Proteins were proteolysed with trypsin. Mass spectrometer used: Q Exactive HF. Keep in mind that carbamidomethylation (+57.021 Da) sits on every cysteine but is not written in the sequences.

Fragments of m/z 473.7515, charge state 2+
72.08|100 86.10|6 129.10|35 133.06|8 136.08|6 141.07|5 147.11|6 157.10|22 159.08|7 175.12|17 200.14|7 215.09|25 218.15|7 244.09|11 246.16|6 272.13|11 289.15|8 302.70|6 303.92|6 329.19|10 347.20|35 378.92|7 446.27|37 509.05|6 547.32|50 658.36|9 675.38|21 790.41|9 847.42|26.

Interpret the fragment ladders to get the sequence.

Precursor m/z = 473.7515, charge = 2+, neutral mass = 945.488 Da.

y ladder (C-terminus first), start = water + proton (19.018):
y1 175.12: +156.10 = R
y2 246.16: +71.04 = A
y3 347.20: +101.04 = T
y4 446.27: +99.07 = V
y5 547.32: +101.05 = T
y6 675.38: +128.06 = Q
y7 790.41: +115.03 = D
y8 847.42: +57.01 = G
Gap from the last y ion to MH+: 99.08 = V

The b series goes from the N-terminus, and its starting value is a proton (1.007):
b ion 157.10: +156.09 = a gap consistent with R, or G + V
b ion 272.13: +115.03 = D

VGDQTVTAR, calculated mass 945.488 Da, is the peptide that was matched.

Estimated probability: 0.99
Fragment matches: 175.12 -> y_1+, 246.16 -> y_2+, 347.20 -> y_3+, 446.27 -> y_4+, 547.32 -> y_5+, 675.38 -> y_6+, 790.41 -> y_7+, 847.42 -> y_8+, 157.10 -> b_2+, 272.13 -> b_3+, 329.19 -> y_3-H2O+, 658.36 -> y_6-NH3+, 129.10 -> a_2+, 244.09 -> internal DQ, 72.08 -> V immonium